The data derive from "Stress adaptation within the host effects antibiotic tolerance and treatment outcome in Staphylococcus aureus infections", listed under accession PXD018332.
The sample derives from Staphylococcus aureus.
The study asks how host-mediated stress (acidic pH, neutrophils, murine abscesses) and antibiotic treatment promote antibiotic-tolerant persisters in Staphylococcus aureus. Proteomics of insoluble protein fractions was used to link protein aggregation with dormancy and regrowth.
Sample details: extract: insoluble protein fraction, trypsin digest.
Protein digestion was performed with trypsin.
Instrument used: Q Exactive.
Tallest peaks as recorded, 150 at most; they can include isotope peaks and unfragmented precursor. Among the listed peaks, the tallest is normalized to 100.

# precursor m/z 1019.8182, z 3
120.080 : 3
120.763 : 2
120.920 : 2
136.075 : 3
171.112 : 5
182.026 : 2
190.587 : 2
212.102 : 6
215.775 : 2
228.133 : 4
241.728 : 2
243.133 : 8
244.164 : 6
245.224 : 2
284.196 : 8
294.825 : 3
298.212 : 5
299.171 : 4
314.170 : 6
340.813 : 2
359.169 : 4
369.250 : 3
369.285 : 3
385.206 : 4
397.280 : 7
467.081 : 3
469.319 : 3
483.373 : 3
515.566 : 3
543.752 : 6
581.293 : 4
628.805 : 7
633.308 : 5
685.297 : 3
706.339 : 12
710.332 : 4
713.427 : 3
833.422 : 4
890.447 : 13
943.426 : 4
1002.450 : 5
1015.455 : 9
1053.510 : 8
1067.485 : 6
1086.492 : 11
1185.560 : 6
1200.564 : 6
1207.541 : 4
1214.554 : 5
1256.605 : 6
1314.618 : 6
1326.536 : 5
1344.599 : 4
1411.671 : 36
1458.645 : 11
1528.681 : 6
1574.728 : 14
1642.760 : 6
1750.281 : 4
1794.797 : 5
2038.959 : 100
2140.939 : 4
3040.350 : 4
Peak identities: 1411.67 (y12) | 1574.73 (y13) | 890.45 (y8) | 706.34 (y12^2+) | 1086.49 (b11) | 1015.46 (b10) | 1053.51 (y9) | 243.13 (b2) | 314.17 (b3) | 1185.56 (b12) | 1256.61 (b13) | 1314.62 (y11) | 633.31 (y5) | 299.17 (internal-AVQ) | 359.17 (internal-PNF) | 385.21 (b4) | 833.42 (y7) | 581.29 (b6-H2O) | 136.08 (imm. Y) | 120.08 (imm. F)
Putative peptide: LEAAVDDETAAVAVQYPNFYGSIEDLEK
Reliability: 90%
Next best: nothing close
Chemical formula: C136H205N31O49
Theoretical neutral mass: 3056.4502 Da
Backbone bonds with an ion: 14 of 27
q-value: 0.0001
Protein's organism: Staphylococcus aureus
Observed mass: 3056.433 Da
Order taken from the database: L1-E2, V5-A10, V14-Q15, N18-F19, S22-I23, E24-K28